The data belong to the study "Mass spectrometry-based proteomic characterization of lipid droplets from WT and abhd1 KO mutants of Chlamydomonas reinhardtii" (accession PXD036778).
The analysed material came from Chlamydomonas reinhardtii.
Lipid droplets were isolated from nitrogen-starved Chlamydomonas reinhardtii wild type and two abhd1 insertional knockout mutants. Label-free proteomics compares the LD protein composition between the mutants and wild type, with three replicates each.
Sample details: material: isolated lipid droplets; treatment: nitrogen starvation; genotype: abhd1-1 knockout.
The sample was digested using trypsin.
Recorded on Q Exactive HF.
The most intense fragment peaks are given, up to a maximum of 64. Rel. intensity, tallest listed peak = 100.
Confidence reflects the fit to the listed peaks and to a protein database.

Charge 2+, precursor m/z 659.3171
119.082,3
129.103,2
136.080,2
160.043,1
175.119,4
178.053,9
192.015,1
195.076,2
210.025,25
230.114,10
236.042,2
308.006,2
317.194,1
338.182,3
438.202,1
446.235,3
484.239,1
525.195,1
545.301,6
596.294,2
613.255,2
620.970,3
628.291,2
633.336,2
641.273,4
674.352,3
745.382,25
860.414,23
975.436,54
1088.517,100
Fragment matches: 175.119 y1 +R | 317.194 y3 +AA | 446.235 y4 +E | 545.301 y5 +V | 674.352 y6 +E | 745.382 y7 +A | 860.414 y8 +D | 975.436 y9 +D | 1088.517 y10 +L | 230.114 b2 +TQ
Candidate sequences:
1. TQLDDAEVEAAR: very high, 99%
Modified residues: none | Molecular formula: C53H88N16O23 | Precursor mass error: -0.9 ppm | Intensity explained: 76% | Backbone bonds with an ion: 9 of 11 | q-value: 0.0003 | Protein's organism: Chlamydomonas reinhardtii | Measured neutral mass: 1316.620 Da